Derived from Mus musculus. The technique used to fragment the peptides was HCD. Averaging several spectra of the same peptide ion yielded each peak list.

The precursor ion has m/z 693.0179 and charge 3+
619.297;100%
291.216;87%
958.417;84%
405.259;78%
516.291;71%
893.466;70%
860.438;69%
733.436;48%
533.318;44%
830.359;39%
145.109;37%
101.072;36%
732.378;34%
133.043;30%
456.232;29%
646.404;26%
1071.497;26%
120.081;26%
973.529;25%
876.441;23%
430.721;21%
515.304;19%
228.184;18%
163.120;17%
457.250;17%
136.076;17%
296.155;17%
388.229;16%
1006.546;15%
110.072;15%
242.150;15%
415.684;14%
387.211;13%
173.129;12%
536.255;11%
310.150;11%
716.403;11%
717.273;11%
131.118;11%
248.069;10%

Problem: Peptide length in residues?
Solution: It contains 14 residues.

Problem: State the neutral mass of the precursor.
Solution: The neutral mass is 2076.032 Da, from (m/z − 1.00728) × 3.

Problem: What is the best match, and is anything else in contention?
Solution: [iTRAQ4plex]-NQS[Phospho]YLQLLC[Carbamidomethyl]SLQNK[iTRAQ4plex] (confident)

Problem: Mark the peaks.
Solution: imm Q (101.072); imm C(cam) (133.043); imm Y (136.076); tag ion (145.109); internal LQ (242.150); internal C[Carbamidomethyl]S (248.069); y1 (291.216); b2 (387.211); y2-17 (388.229); y2 (405.259); b3-98 (456.232); y3-18 (515.304); y3-17 (516.291); y3 (533.318); b4-98 (619.297); y4 (646.404); y5-17 (716.403); b4 (717.273); b5-98 (732.378); y5 (733.436); b5 (830.359); b6-98 (860.438); y6-17 (876.441); y6 (893.466); b6 (958.417); b7-98 (973.529); y7 (1006.546); b7 (1071.497)

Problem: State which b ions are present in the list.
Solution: b2, b4, b5, b6 and b7.